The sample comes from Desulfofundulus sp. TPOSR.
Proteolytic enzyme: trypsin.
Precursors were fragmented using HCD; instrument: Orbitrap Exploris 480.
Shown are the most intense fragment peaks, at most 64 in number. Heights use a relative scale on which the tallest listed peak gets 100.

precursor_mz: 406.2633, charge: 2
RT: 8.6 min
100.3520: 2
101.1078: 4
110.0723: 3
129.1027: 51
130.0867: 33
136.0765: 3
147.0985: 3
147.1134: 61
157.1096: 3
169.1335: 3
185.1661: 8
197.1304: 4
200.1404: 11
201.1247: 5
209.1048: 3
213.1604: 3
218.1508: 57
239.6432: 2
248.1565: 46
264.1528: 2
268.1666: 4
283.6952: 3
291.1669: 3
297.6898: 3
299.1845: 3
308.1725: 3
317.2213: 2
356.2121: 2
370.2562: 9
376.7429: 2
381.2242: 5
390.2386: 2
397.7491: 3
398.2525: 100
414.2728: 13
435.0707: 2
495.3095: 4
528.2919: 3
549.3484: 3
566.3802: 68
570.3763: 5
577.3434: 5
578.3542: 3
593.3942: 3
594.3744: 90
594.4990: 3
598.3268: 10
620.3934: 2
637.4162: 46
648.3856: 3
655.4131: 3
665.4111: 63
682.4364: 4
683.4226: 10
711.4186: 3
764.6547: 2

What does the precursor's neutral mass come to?
810.512 Da, calculated as (m/z − 1.00728) × 2.

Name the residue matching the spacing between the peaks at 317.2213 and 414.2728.
Gap of 97.0515 observed, consistent with residue mass 97.0528 for proline (P).

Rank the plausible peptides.
RAAVPVAK (prob. 99%)

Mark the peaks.
imm K at 101.1078, y1-H2O at 129.1027, y1-NH3 at 130.0867, y1 at 147.1134, int VP-CO at 169.1335, int VP at 197.1304, y2-H2O at 200.1404, y2-NH3 at 201.1247, y2 at 218.1508, b5-NH3²⁺ at 239.6432, b5²⁺ at 248.1565, int AVP at 268.1666, b6²⁺ at 297.6898, b3 at 299.1845, y3 at 317.2213, a4 at 370.2562, b4-NH3 at 381.2242, precursor-NH3²⁺ at 397.7491, b4 at 398.2525, y4 at 414.2728, b5 at 495.3095, a6 at 566.3802, b6-NH3 at 577.3434, b6 at 594.3744, a7 at 637.4162, b7-NH3 at 648.3856, y7 at 655.4131, b7 at 665.4111